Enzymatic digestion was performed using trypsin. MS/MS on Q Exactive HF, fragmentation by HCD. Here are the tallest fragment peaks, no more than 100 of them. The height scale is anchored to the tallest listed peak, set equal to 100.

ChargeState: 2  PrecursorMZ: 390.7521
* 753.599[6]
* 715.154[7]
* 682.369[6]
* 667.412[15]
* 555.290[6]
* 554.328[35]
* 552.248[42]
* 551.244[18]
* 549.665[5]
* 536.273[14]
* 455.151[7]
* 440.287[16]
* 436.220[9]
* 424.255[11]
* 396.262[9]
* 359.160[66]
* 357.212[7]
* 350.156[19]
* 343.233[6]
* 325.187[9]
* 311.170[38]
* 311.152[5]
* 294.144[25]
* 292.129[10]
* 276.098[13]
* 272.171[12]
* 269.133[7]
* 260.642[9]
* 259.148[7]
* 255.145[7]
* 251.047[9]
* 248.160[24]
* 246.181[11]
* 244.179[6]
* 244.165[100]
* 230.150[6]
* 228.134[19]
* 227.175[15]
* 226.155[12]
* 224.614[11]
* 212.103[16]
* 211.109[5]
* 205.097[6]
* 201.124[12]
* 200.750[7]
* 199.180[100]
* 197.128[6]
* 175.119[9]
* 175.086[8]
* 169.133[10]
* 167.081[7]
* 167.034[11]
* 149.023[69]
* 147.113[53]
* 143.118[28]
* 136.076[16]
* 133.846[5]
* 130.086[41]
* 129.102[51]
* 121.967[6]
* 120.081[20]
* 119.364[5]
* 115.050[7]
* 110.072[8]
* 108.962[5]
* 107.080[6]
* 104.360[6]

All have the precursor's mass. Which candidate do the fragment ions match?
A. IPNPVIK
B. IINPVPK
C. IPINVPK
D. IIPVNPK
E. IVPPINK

Option B. Matched ions (b and y): 3 for A, 7 for B, 4 for C, 5 for D and 2 for E.

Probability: 99%
Peaks accounted for:
| m/z | ion |
|---|---|
| 199.180 | a2 |
| 244.165 | y2 |
| 147.113 | y1 |
| 129.102 | y1-H2O |
| 130.086 | y1-NH3 |
| 311.170 | int NPV |
| 554.328 | y5 |
| 440.287 | y4 |
| 227.175 | b2 |
| 667.412 | y6 |
| 226.155 | y2-H2O |
| 424.255 | int INPV |
| 325.187 | int INP |
| 343.233 | y3 |